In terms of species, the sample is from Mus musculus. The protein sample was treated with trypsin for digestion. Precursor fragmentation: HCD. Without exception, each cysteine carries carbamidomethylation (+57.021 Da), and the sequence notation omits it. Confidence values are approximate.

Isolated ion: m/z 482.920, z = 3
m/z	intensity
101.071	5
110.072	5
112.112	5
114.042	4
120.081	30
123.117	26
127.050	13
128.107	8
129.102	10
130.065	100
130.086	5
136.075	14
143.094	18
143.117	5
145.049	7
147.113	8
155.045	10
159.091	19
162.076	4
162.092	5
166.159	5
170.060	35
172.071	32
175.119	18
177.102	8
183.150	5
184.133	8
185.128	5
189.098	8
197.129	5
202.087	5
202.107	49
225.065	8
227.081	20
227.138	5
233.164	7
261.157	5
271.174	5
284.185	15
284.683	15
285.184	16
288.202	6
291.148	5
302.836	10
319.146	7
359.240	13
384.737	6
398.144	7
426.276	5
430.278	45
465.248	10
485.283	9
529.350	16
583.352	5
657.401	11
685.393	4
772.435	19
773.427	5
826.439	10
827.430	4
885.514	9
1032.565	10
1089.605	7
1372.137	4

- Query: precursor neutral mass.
  1445.738 Da, from (m/z − 1.00728) × 3.

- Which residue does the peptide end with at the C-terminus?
  R (arginine).

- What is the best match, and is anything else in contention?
  GNWGFLDQVAALR [0.99]

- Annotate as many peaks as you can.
  175.119 (y1+), 288.202 (y2+), 359.240 (y3+), 430.278 (y4+), 529.350 (y5+), 657.401 (y6+), 772.435 (y7+), 885.514 (y8+), 1032.565 (y9+), 1089.605 (y10+), 172.071 (b2+), 271.174 (y2-NH3+), 155.045 (b2-NH3+), 398.144 (b4-NH3+), 101.071 (imm Q), 120.081 (imm F), 159.091 (imm W)